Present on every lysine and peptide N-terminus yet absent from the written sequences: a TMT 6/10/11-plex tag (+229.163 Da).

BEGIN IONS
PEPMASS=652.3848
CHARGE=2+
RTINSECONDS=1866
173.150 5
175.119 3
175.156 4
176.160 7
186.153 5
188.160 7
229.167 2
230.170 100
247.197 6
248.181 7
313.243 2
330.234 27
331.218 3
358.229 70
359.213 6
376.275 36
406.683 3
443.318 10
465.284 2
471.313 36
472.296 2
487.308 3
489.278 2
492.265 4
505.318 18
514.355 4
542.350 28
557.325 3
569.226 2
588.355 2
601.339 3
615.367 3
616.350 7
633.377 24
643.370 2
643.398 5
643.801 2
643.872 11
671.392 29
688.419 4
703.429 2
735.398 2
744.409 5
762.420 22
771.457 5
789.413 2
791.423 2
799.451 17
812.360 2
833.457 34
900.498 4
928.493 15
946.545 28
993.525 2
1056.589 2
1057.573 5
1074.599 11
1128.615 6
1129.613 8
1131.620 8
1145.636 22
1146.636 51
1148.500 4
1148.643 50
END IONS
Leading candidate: QLAEQEK [very strong, 99%]
Modifications: only the fixed ones; Chemical formula: C51[13C]8H100N12[15N]2O18; Monoisotopic mass: 1302.7549 Da; Mass error: +0.1 ppm; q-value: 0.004; Neutral mass: 1302.755 Da; Order not shown by the fragments: none
Marked peaks:
whole tag 230.170
b(1) 358.229
b(2) 471.313
y(1) 376.275
y(5) 833.457
b(4) 671.392
y(6) 946.545
b(3) 542.350
a(1) 330.234
y(3) 633.377
y(4) 762.420
y(2) 505.318
b(5) 799.451
b(6) 928.493
p-NH3 2+ 643.872
a(2) 443.318
y(3)-NH3 616.350
a(5) 771.457
a(4) 643.398
y(4)-H2O 744.409
a(6) 900.498
a(3) 514.355
y(3)-H2O 615.367
y(2)-H2O 487.308

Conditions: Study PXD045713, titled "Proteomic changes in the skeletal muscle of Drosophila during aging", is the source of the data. Sample species: Drosophila melanogaster. Recorded for this sample: run type: fraction series; strain: w1118; material: thorax (skeletal muscle), male; mixed conditions: age 1 week and 8 weeks; fraction: 8. Digestion enzyme: trypsin. Tandem mass spectra were obtained on Orbitrap Fusion by means of HCD fragmentation.